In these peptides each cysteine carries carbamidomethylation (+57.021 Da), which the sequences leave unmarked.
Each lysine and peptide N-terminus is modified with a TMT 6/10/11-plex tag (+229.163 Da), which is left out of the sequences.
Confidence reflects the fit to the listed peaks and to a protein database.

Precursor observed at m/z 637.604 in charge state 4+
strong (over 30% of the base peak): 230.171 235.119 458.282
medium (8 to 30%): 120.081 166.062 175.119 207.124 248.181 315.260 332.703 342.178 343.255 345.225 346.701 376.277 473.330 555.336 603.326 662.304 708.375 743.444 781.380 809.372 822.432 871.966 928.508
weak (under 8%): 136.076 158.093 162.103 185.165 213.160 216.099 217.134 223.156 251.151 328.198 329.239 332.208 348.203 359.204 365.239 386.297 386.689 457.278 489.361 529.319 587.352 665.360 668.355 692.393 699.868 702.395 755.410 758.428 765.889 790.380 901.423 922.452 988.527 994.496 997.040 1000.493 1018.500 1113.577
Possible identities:
1. LDPHLVLDQLRCN(+0.98)GVLEGIR (prob. 98%)
PTMs: deamidation on N13
Chemical formula: C108[13C]4H188N31[15N]O33S
Theoretical neutral mass: 2546.3842 Da
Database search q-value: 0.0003
Measured neutral mass: 2546.387 Da
Stretches of unproven order: Q9-R11, C12-N13, G14-V15, L16-E17, G18-I19
Fragment annotation:
158.093 → y1-NH3
175.119 → y1
185.165 → internal LV-CO
207.124 → internal PH-CO
213.160 → internal LV
223.156 → internal HL-CO
230.171 → tag ion
235.119 → internal PH
251.151 → internal HL
315.260 → a1
328.198 → y3-NH3
343.255 → b1
345.225 → y3
346.701 → b4²⁺
348.203 → internal PHL
458.282 → b2
555.336 → b3
587.352 → y5
692.393 → b4
699.868 → y12-NH3²⁺
708.375 → y12²⁺
743.444 → y7
765.889 → y13²⁺
822.432 → y14²⁺
871.966 → y15²⁺
928.508 → y16²⁺
988.527 → y17-NH3²⁺
997.040 → y17²⁺
1000.493 → y9-H2O
1018.500 → y9

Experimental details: The sample comes from Homo sapiens. Cryo-pulverized tissue lysed in 8 M urea, reduced, alkylated, LysC/trypsin digested, TMT 10-plex labelled, high-pH reversed-phase fractionated (24 fractions), nanoLC C18 50 cm, 180 min gradient, Q Exactive DDA HCD. Experimental condition: material: lung tissue; clinical group: never-smoker lung adenocarcinoma without EGFR or ALK alteration; extract: tryptic peptides, high-pH reversed-phase fraction, global proteome; fraction: 5. Cleaved with trypsin. Spectra were acquired by HCD fragmentation; the instrument was Q Exactive.